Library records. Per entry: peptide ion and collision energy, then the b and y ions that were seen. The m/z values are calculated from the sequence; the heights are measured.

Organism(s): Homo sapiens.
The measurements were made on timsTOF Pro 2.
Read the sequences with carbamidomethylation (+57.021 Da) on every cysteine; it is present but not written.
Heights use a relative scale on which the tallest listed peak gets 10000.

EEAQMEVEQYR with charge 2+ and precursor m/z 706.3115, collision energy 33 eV
259.09=2183 b2
330.13=1521 b3
338.18=1177 y2
458.19=4060 b4
466.24=2341 y3
589.23=1997 b5
595.28=7407 y4
694.35=8042 y5
718.27=1587 b6
817.34=1904 b7
823.39=10000 y6
946.38=1031 b8
954.43=8374 y7
1074.44=595 b9
1082.49=2620 y8
1153.53=1217 y9
1237.50=357 b10

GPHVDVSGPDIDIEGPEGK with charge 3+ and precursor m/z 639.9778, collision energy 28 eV
292.14=2715 b3
333.18=2181 y3
375.18=4363 b8^2
391.21=905 b4
422.71=3416 y8^2
423.71=3457 b9^2
430.23=2469 y4
479.25=2058 y9^2
481.22=4856 b10^2
487.25=5596 y5
506.24=2346 b5
537.76=7036 b11^2
585.29=5762 y11^2
595.28=8105 b12^2
605.30=5142 b6
613.80=3745 y12^2
616.29=7285 y6
651.82=6870 b13^2
657.31=4609 y13^2
692.34=3044 b7
716.34=3457 b14^2
729.38=5928 y7
744.85=1934 b15^2
749.36=6133 b8
764.36=1934 y15^2
793.38=823 b16^2
844.40=10000 y8
846.41=2634 b9
857.90=3621 b17^2
957.49=5308 y9
961.44=8477 b10
1072.52=453 y10
1074.52=988 b11
1169.57=3086 y11
1189.55=1852 b12
1226.59=1522 y12

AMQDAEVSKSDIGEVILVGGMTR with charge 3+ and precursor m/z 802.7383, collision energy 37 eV
331.14=1473 b3
407.21=2209 y3
423.75=2637 y8^2
446.17=1589 b4
464.23=5117 y4
517.21=1744 b5
521.25=8257 y5
620.32=10000 y6
622.86=2637 y12^2
638.30=1047 b12^2
646.25=1279 b6
666.81=1628 b13^2
731.33=8916 b14^2
733.40=9497 y7
745.32=2559 b7
780.86=5698 b15^2
787.93=2170 y15^2
831.45=4690 y16^2
832.35=2520 b8
837.41=4961 b16^2
846.49=7754 y8
880.98=2131 y17^2
893.95=892 b17^2
943.48=3022 b18^2
945.50=6860 y18^2
945.55=969 y9
960.45=1240 b9
981.02=2170 y19^2
1038.54=2908 y20^2
1047.48=2325 b10
1074.60=1744 y10
1102.56=4302 y21^2
1116.55=1202 b22^2
1131.62=3604 y11
1162.50=1511 b11
1244.70=853 y12
1275.59=426 b12
1332.61=426 b13
1446.76=2015 y14
1461.65=1085 b14
1560.72=1163 b15

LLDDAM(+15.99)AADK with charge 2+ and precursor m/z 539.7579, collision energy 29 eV
227.18=3667 b2
262.14=1926 y2
333.18=1407 y3
342.20=1482 b3
404.21=3740 y4
457.23=444 b4
551.25=2296 y5
622.29=2371 y6
737.31=2148 y7
817.38=2148 b8
852.34=10000 y8
932.40=1926 b9
965.42=370 y9

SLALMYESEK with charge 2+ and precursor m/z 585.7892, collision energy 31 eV
272.16=9136 b3
363.19=4656 y3
385.24=4397 b4
492.23=4915 y4
655.29=3965 y5
786.33=9912 y6
899.42=10000 y7
970.46=8105 y8

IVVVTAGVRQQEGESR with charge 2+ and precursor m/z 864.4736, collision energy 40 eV
448.22=8413 y4
512.34=10000 b5
640.40=4919 b7
705.32=3491 y6
833.37=1904 y7
1280.73=1904 b12
1466.80=1587 b14

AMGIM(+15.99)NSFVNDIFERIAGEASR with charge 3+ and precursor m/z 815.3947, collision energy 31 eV
260.11=9248 b3
373.19=6558 b4
494.76=7959 y9^2
520.23=5161 b5
568.30=6343 y10^2
739.37=10000 y13^2
788.91=8496 y14^2
862.44=3440 y15^2
868.37=4839 b8
905.96=1075 y16^2
962.98=8066 y17^2
963.47=9678 b17^2
967.44=4087 b9
1036.50=6021 y18^2
1121.55=5269 y20^2

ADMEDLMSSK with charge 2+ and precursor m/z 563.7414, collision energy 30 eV
234.14=1082 y2
318.11=1174 b3
321.18=1197 y3
447.15=412 b4
452.22=2004 y4
562.18=160 b5
565.30=2233 y5
675.27=526 b6
680.33=6548 y6
806.31=518 b7
809.37=10000 y7
940.41=4795 y8
1055.44=1586 y9

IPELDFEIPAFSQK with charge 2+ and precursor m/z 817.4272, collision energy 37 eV
340.19=2404 b3
362.20=2886 y3
453.27=2019 b4
509.27=5962 y4
568.30=2404 b5
677.36=10000 y6
715.37=4519 b6
790.45=5576 y7
844.41=5190 b7
919.49=3943 y8
957.49=7114 b8
1066.56=4038 y9
1125.58=5386 b10
1181.58=4326 y10
1294.67=4038 y11

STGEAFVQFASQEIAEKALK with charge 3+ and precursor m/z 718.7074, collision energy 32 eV
246.11=1766 b3
331.23=1681 y3
375.15=1453 b4
446.19=1880 b5
451.27=1852 y8^2
459.33=313 y4
558.82=2251 y10^2
588.37=912 y5
593.26=2365 b6
594.34=1738 y11^2
659.41=1396 y6
667.87=1339 y12^2
692.33=1482 b7
731.90=2678 y13^2
772.49=4587 y7
781.43=4473 y14^2
820.38=1794 b8
854.97=6523 y15^2
890.49=10000 y16^2
901.54=684 y8
955.01=2336 y17^2
967.45=1225 b9
983.52=5781 y18^2
1029.59=598 y9
1038.49=798 b10
1116.63=1140 y10
1187.66=1339 y11
1462.79=1282 y13

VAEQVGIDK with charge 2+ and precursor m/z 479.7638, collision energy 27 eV
262.14=1351 y2
300.16=1351 b3
375.22=1196 y3
428.21=1871 b4
432.25=3796 y4
527.28=797 b5
531.31=4766 y5
584.30=1213 b6
659.37=5405 y6
697.39=1283 b7
788.41=10000 y7
812.41=503 b8
859.45=7749 y8

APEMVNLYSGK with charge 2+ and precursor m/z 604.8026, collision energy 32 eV
291.17=1078 y3
298.14=1510 b3
429.18=1412 b4
454.23=3333 y4
528.25=1471 b5
567.31=2274 y5
642.29=1157 b6
681.36=3667 y6
755.38=667 b7
780.43=2118 y7
911.47=10000 y8
918.44=1078 b8
1005.47=647 b9
1040.51=4626 y9
1062.49=667 b10
1137.56=980 y10

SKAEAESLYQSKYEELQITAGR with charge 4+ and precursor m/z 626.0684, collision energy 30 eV
303.18=6240 y3
323.19=1818 y6^2
404.23=3940 y4
416.21=3635 b4
444.25=2969 y8^2
487.25=2303 b5
517.31=10000 y5
616.29=5396 b6
645.37=8608 y6
654.35=4485 y11^2
697.87=4727 y12^2
703.33=4546 b7
758.45=2000 y7
761.90=2849 y13^2
807.89=7031 b14^2
816.41=3696 b8
843.43=3757 y14^2
872.41=6787 b15^2
887.49=1091 y8
928.95=3274 b16^2
943.49=2546 y16^2
979.47=3940 b9
992.98=4243 b17^2
1016.54=3152 y9
1049.52=3879 b18^2
1107.53=2363 b10
1143.57=3696 y20^2
1179.60=2727 y10
1194.56=1515 b11

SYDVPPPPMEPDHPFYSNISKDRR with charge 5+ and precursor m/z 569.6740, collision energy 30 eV
251.10=2983 b2
331.22=2094 y2
366.13=10000 b3
387.73=2983 y6^2
446.25=1473 y3
465.20=6743 b4
562.25=6006 b5
569.80=3022 y9^2
574.34=969 y4
643.34=2054 y10^2
659.30=3567 b6
661.37=2791 y5
691.86=2441 y11^2
756.36=2054 b7
760.39=3604 y12^2
817.91=2209 y13^2
866.43=9458 y14^2
930.95=2559 y15^2
975.53=814 y8
996.47=2441 y16^2
1045.00=1899 y17^2
1093.53=2054 y18^2